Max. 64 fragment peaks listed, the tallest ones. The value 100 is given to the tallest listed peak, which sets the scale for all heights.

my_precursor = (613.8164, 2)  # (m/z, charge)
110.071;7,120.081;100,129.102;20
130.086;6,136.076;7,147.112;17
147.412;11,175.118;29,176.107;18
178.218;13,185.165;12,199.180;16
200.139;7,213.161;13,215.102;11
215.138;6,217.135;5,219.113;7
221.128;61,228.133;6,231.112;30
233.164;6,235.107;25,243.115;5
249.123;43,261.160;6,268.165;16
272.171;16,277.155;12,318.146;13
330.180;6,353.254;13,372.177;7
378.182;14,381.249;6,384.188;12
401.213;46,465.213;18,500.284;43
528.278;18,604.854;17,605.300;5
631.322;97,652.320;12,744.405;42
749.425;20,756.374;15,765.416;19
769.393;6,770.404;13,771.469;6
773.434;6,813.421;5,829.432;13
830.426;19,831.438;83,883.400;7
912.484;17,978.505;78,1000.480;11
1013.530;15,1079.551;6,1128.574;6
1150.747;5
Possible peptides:
- FTFSIMVPER (secure)
Calculated monoisotopic mass: 1225.6165 Da; Error: +1.4 ppm; Share of listed intensity explained: 59%; Measured neutral mass: 1225.618 Da; Residues whose order the peaks leave open: P8-E9
Peak labels:
- immonium F, 120.081
- y1, 175.118
- a2, 221.128
- b2-H2O, 231.112
- internal FS, 235.107
- b2, 249.123
- b3-H2O, 378.182
- y3-NH3, 384.188
- y3, 401.213
- b4-H2O, 465.213
- y4, 500.284
- prec-NH3^2, 605.300
- y5, 631.322
- y6, 744.405
- y7-H2O, 813.421
- y7, 831.438
- y8, 978.505
- y9, 1079.551

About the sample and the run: Run on Orbitrap Fusion ETD, fragmented with HCD. These are synthetic peptides, not a digest.